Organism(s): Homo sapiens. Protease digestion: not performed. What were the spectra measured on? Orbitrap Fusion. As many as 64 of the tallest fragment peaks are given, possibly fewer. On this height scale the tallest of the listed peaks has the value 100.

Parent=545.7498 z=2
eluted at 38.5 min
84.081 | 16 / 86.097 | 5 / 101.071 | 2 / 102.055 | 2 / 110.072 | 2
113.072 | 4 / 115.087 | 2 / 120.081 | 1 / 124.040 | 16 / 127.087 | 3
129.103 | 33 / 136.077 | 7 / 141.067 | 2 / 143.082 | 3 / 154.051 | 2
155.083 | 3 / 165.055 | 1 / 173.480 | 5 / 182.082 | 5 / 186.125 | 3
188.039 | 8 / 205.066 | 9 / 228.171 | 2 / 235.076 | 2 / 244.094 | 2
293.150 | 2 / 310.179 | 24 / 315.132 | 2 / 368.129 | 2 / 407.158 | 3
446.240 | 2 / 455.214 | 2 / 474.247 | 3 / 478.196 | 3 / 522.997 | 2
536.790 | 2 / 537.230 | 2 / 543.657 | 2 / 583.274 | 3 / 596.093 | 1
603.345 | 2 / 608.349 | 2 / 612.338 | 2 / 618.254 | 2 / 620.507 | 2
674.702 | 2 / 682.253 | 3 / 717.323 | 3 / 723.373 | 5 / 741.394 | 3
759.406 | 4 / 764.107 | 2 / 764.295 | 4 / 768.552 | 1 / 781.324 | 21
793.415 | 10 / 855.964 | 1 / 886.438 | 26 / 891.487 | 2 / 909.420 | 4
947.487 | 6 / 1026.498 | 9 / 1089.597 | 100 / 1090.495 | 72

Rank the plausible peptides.
- GM(ox)YDQAVKY (99%)

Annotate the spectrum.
{"imm. K-17": 84.081, "imm. Q": 101.071, "imm. Y": 136.077, "b2-64": 141.067, "y1": 182.082, "b2": 205.066, "y2-17": 293.150, "y2": 310.179, "DQA internal": 315.132, "b3": 368.129, "YDQ internal": 407.158, "b8^2+": 455.214, "YDQA internal": 478.196, "y5": 608.349, "b6-64": 618.254, "b6": 682.253, "b7-64": 717.323, "y6": 723.373, "b7-17": 764.295, "b7": 781.324, "y7": 886.438, "b8": 909.420, "precursor": 1090.495}

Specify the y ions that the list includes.
y1, y2, y5, y6 and y7.

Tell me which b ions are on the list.
b2, b3, b6, b7 and b8.